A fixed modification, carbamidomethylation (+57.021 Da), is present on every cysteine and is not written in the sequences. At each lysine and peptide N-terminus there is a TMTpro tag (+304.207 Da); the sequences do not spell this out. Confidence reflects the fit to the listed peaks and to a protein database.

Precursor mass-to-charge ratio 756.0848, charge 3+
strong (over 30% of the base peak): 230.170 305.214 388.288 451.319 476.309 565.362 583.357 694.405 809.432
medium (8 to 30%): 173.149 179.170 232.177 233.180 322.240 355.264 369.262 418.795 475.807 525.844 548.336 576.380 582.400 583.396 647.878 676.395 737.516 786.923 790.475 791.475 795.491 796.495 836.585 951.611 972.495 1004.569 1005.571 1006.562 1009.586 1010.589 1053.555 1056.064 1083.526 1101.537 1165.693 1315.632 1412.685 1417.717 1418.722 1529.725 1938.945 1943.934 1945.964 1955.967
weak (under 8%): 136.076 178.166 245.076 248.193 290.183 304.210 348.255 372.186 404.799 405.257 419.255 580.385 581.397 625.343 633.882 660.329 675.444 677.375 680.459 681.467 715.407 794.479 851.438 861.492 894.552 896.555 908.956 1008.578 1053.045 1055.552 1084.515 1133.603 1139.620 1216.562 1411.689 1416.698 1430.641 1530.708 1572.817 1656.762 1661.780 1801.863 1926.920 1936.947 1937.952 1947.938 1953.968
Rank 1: KVDVDEYDENK
Posterior probability: 99%
Mods: only the fixed ones
Formula: C81[13C]21H163N17[15N]6O33
Theoretical neutral mass: 2265.2310 Da
Error: +0.7 ppm
Explained intensity: 50%
Backbone bonds with an ion: 10 of 10
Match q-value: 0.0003
From protein: Actin-related protein 2/3 complex subunit 5 (Arpc5, Q4KLF8)
Position in protein: 13-23
Species: Rattus norvegicus
Neutral mass: 2265.233 Da
What each peak is: {"immonium Y": 136.076, "internal-DE": 245.076, "tag ion": 305.214, "b1 2+": 369.262, "b2 2+": 418.795, "y1": 451.319, "b3 2+": 476.309, "b4 2+": 525.844, "y2-NH3": 548.336, "y2": 565.362, "b5 2+": 583.357, "b6 2+": 647.878, "y3-H2O": 676.395, "y3-NH3": 677.375, "y3": 694.405, "b1": 737.516, "b8 2+": 786.923, "y4": 809.432, "b2": 836.585, "b9 2+": 851.438, "b3": 951.611, "y5": 972.495, "y6-H2O": 1083.526, "y6-NH3": 1084.515, "y6": 1101.537, "y7": 1216.562, "y8": 1315.632, "y10": 1529.725}

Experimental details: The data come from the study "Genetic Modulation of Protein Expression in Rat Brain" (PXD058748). Organism: Rattus norvegicus. Brain proteomes of two parental rat strains and 29 HXB/BXH recombinant inbred strains were profiled by TMT-based proteomics to map genetic regulation of protein expression. Runs are fractions of pooled TMT-labelled samples, so individual strains are mixed within each run. Sample details: material: whole brain. Proteins were cut into peptides with trypsin. How were the spectra acquired? On Orbitrap Fusion, using HCD.